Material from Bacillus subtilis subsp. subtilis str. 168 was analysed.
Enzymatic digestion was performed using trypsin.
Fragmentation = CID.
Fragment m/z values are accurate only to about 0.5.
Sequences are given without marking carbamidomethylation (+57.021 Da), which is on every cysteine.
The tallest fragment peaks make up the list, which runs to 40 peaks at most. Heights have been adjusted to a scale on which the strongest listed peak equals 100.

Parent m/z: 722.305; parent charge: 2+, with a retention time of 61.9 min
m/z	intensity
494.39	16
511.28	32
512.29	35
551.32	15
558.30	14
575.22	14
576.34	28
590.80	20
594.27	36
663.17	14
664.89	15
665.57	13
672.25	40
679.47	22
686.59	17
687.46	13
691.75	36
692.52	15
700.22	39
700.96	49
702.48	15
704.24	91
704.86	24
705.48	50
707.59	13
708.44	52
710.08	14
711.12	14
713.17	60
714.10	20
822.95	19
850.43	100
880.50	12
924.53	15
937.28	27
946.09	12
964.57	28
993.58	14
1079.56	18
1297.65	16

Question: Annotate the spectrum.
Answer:
850.43  y7
713.17  p-H2O 2+
672.25  y11 2+
594.27  b5
576.34  b5-H2O
964.57  y8
590.80  y10 2+
1079.56  y9
1297.65  b11
551.32  y4

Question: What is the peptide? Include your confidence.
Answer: (carb)-GYTDNPDSEFQK (prob. 85%)

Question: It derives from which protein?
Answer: Poly(glycerol-phosphate) alpha-glucosyltransferase (tagE, P13484), residues 410 to 421.

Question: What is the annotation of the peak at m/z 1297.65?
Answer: Ion: b11. m/z: 1297.65. Corresponds to the first 11 residues (GYTDNPDSEFQ), charge 1+.

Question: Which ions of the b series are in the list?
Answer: b5 and b11.

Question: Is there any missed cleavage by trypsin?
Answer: Missed sites: 0.